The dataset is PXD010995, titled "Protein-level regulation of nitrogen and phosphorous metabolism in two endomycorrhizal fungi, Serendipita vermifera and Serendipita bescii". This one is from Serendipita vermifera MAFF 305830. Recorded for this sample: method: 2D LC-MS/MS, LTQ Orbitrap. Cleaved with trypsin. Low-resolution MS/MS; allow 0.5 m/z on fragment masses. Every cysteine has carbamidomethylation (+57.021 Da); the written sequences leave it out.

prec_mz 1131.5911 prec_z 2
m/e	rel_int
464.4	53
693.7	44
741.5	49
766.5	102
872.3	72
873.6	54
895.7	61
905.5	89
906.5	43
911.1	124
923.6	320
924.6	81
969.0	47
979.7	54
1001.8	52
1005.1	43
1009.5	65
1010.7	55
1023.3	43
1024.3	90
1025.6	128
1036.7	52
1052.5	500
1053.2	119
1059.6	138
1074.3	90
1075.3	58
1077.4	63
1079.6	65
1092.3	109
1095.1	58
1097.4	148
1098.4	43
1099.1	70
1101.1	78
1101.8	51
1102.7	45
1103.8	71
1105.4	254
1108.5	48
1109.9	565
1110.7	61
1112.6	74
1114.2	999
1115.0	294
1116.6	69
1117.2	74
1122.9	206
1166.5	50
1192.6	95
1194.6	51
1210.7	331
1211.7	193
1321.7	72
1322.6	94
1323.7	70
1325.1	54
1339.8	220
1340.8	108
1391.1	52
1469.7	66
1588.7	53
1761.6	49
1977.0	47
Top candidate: LITNTASAEELPQSGLINGVGR with a sodium ion in place of a proton (+21.982 Da); the site is not settled
Certainty: about even
Observed mass: 2261.168 Da
Peak annotations: 872.3 [y9], 905.5 [b9-H2O], 911.1 [y18^2], 923.6 [b9], 924.6 [b9 iso1], 1052.5 [b10], 1079.6 [y11-H2O], 1097.4 [y11], 1098.4 [y11 iso1], 1122.9 [prec-H2O^2], 1192.6 [y12-H2O], 1210.7 [y12], 1211.7 [y12 iso1], 1321.7 [y13-H2O], 1322.6 [y13-NH3], 1323.7 [y13-NH3 iso1], 1339.8 [y13], 1340.8 [y13 iso1]